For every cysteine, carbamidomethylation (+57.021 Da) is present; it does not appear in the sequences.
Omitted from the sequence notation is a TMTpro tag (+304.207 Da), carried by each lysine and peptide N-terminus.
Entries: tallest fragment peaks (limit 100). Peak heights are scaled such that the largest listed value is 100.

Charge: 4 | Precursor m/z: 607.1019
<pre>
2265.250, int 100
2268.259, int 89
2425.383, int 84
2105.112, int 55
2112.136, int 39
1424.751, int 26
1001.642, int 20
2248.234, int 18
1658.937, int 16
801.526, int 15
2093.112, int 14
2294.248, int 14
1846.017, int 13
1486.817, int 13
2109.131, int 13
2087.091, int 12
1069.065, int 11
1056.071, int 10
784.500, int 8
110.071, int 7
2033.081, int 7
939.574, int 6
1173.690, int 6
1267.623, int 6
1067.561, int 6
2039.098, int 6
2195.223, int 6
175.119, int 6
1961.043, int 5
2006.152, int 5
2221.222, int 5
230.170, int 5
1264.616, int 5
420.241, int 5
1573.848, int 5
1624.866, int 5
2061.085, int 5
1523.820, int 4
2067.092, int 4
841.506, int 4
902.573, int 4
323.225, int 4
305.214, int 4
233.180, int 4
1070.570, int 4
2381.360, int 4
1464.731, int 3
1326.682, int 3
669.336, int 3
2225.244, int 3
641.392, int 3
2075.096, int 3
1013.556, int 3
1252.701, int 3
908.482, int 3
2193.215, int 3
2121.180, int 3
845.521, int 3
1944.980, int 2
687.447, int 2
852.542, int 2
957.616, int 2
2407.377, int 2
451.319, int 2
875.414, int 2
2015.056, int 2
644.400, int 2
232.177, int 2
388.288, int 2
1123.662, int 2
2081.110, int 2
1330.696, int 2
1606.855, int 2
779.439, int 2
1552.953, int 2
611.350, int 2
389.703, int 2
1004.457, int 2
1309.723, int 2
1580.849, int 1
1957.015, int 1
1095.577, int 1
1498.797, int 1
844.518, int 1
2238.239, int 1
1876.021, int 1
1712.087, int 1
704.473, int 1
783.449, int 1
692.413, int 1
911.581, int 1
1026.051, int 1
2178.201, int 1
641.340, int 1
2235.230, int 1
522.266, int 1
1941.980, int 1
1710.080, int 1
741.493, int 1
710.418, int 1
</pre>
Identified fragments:
y1	175.119
intact tag	305.214
b1	420.241
y3-NH3	687.447
y3	704.473
y4-NH3	784.500
y4	801.526
b2	852.542
y5	902.573
a3	911.581
b3	939.574
y6	1001.642
b5	1123.662
y8	1173.690
b6	1252.701
b7	1309.723
b8	1424.751
y11	1486.817
b9	1523.820
y12	1573.848
b10-H2O	1606.855
b10	1624.866
y13	2006.152
p	2425.383
ID: DKSPSEGDVTPPKR (prob. 0.99)
PTMs: only the fixed ones; Elemental formula: C87[13C]21H180N22[15N]6O33; Matched intensity: 29%; Bonds covered: 11 of 13; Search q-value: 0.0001; Order not fixed by the main ion series: P4-S5, P12-K13

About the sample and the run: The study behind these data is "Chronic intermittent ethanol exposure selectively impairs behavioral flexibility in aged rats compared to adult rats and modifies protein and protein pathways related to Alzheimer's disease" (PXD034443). Material from Rattus norvegicus was analysed. Digested with trypsin. Note that the instrument was Q Exactive HF.